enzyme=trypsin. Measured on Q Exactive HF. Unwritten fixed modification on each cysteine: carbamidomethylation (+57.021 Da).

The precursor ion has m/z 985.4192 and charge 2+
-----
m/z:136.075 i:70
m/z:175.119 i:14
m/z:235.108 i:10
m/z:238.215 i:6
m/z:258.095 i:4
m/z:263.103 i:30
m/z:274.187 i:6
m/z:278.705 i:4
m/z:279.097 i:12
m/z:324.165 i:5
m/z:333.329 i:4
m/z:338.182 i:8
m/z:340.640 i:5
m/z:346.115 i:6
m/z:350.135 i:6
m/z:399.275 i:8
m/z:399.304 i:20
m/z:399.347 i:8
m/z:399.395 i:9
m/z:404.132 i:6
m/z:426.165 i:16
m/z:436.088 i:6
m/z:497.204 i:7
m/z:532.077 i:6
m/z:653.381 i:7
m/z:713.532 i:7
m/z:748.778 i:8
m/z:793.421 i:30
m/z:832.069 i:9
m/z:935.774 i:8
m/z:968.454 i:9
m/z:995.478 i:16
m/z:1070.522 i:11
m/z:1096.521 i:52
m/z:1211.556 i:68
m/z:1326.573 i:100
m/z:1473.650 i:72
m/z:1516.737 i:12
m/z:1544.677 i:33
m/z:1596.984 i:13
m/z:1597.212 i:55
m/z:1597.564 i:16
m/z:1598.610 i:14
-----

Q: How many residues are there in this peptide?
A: 16 residues.

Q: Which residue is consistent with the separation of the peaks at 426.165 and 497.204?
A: Difference 71.039, in line with alanine (A) (residue mass 71.037).

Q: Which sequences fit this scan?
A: FDYAFDDTSDNELVYR
Conf.: 0.90

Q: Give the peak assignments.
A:
1326.573 y11
1473.650 y12
136.075 immonium Y
1211.556 y10
1096.521 y9
1544.677 y13
263.103 b2
793.421 y6
426.165 b3
995.478 y8
175.119 y1
279.097 internal DY
235.108 a2
338.182 y2
497.204 b4
350.135 internal DYA

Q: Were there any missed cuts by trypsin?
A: Missed sites: 0.